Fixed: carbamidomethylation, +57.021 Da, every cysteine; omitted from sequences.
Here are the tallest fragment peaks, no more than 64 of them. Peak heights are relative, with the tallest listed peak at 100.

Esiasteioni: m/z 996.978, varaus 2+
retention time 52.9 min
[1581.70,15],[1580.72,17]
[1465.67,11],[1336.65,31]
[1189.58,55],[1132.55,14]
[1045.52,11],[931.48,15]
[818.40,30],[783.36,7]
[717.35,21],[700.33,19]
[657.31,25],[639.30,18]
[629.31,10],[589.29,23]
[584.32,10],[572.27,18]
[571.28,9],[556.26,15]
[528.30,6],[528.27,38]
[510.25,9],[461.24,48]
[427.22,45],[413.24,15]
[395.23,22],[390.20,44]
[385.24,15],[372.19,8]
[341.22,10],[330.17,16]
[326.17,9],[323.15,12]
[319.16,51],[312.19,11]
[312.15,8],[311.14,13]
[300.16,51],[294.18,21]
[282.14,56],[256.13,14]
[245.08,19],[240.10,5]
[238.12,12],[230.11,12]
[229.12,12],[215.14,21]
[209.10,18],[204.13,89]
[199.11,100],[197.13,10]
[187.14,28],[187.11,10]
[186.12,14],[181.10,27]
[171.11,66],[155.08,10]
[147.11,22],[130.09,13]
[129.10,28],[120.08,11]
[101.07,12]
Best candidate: TPTLDEFGSNLTQQAADGK
Reliability: almost certain, 99%
Matched intensity: 89%
Bond coverage: 17 of 18
Stretches of unproven order: T1-P2
Assignments: {"b(2)": 199.11, "y(2)": 204.13, "a(2)": 171.11, "b(3)-H2O": 282.14, "y(12)": 1189.58, "y(3)": 319.16, "b(3)": 300.16, "y(5)": 461.24, "int PTLD": 427.22, "y(4)": 390.20, "b(5)": 528.27, "y(13)": 1336.65, "y(8)": 818.40, "y(1)-H2O": 129.10, "int TL-CO": 187.14, "b(2)-H2O": 181.10, "b(6)": 657.31, "y(6)": 589.29, "y(1)": 147.11, "b(4)-H2O": 395.23, "int PTL-H2O": 294.18, "int TL": 215.14, "y(7)": 717.35, "y(7)-NH3": 700.33, "int DE": 245.08, "b(6)-H2O": 639.30, "y(6)-NH3": 572.27, "y(15)": 1580.72, "int TLD": 330.17, "int PTLDE": 556.26, "b(4)": 413.24, "a(4)": 385.24, "y(9)": 931.48, "y(11)": 1132.55, "y(2)-H2O": 186.12, "y(1)-NH3": 130.09, "int LD": 229.12, "imm(Q)": 101.07, "int TQ": 230.11, "imm(F)": 120.08, "y(10)": 1045.52, "int PTL": 312.19, "y(2)-NH3": 187.11, "int TL-H2O": 197.13, "a(6)": 629.31, "b(5)-H2O": 510.25, "y(6)-H2O": 571.28, "y(4)-H2O": 372.19, "int TLD-H2O": 312.15}

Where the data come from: Sample organism: Synechococcus elongatus PCC 7942 = FACHB-805. Recorded for this sample: strain: PCC 7942; material: isolated thylakoid membranes; genotype: wild type; medium: BG11; treatment: growth light (40 µmol photons m-2 s-1); time: 14 days. The sample was digested using trypsin. The measurements were made on Q Exactive.